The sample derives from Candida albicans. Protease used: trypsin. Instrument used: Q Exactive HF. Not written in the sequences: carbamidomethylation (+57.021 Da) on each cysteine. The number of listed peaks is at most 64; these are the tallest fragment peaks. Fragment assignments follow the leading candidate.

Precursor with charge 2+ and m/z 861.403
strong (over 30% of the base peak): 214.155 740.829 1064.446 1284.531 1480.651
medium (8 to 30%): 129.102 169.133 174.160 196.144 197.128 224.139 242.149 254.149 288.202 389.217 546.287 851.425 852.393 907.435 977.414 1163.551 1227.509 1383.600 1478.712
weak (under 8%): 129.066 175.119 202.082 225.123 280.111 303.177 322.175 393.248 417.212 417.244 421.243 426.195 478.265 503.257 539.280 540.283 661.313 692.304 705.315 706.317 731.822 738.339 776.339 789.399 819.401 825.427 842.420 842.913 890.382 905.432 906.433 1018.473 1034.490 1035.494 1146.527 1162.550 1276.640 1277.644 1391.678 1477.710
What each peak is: 169.133: internal-PV-CO, 175.119: y1, 197.128: internal-PV, 202.082: internal-SN, 214.155: a2, 224.139: b2-H2O, 225.123: b2-NH3, 242.149: b2, 254.149: internal-PVG, 288.202: y2, 322.175: b3-NH3, 417.212: internal-PVGY, 417.244: y3, 421.243: b4-NH3, 478.265: b5-NH3, 546.287: y4, 661.313: y5, 692.304: y12++, 731.822: y13-H2O++, 740.829: y13++, 776.339: y6, 852.393: prec-H2O++, 890.382: y7, 977.414: y8, 1064.446: y9, 1227.509: y10, 1284.531: y11, 1383.600: y12, 1480.651: y13
Candidate: QIPVGYSSNDDEEIR (confident, 99%)
Modifications: none
Calculated mass: 1720.7904 Da
Matched intensity: 71%
Bond coverage: 13 of 14
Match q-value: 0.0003
From protein: pH-responsive protein 1 (PHR1, P43076)